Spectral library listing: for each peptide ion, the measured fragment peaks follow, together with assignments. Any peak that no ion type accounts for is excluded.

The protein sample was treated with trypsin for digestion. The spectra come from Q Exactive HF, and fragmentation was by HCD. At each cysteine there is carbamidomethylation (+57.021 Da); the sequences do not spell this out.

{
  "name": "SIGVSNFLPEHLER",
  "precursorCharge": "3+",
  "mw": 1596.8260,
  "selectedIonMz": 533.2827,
  "mzs": [120.081, 129.102, 157.097, 173.128, 175.119, 201.124, 202.082, 234.123, 258.145, 262.119, 304.163, 349.150, 358.175, 375.205, 390.704, 462.234, 477.247, 554.305, 621.310, 683.344, 690.842, 699.359, 780.400, 893.478, 1040.558, 1154.607, 1241.633],
  "intensities": [66, 107, 58, 1000, 46, 183, 133, 14, 118, 17, 17, 148, 12, 11, 52, 10, 21, 82, 38, 15, 20, 78, 708, 128, 56, 14, 41],
  "ion": ["imm. F", "int GV-CO", "int GV", "a2+", "y1+", "b2+", "int SN", "int NF-CO", "b3+", "int NF", "y2+", "int SNF", "int GVSN", "int NFL", "y6++", "int SNFL", "int LPEH", "y4+", "y10++", "y5+", "y12-NH3++", "y12++", "y6+", "y7+", "y8+", "y9+", "y10+"]
}
ID confidence: high

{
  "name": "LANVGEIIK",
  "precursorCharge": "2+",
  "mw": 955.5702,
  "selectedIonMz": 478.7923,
  "mzs": [129.102, 130.087, 147.113, 157.133, 185.128, 186.088, 186.124, 214.118, 242.186, 260.197, 286.138, 299.172, 300.155, 373.281, 400.182, 559.346, 658.414, 755.425, 772.457, 826.461, 843.494],
  "intensities": [196, 79, 265, 882, 559, 67, 205, 126, 39, 205, 34, 264, 73, 150, 78, 623, 220, 75, 1000, 46, 614],
  "ion": ["y1-H2O+", "y1-NH3+", "y1+", "a2+", "b2+", "int AN", "int NV-CO", "int NV", "y2-H2O+", "y2+", "int VGE", "b3+", "int GEI", "y3+", "int NVGE", "y5+", "y6+", "y7-NH3+", "y7+", "y8-NH3+", "y8+"]
}
ID confidence: high

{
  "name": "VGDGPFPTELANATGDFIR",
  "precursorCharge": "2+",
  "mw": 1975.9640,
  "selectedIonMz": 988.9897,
  "mzs": [155.081, 175.120, 243.134, 302.150, 435.275, 545.270, 555.256, 573.267, 607.322, 702.866, 708.370, 779.401, 824.918, 893.444, 964.486, 1077.575, 1206.593, 1307.639, 1404.713],
  "intensities": [37, 78, 44, 54, 45, 240, 66, 224, 60, 55, 80, 78, 60, 198, 231, 181, 67, 65, 1000],
  "ion": ["int GP", "y1+", "int EL", "int GPF", "y3+", "a6+", "b6-H2O+", "b6+", "y5+", "y13++", "y6+", "y7+", "y15++", "y8+", "y9+", "y10+", "y11+", "y12+", "y13+"]
}
ID confidence: high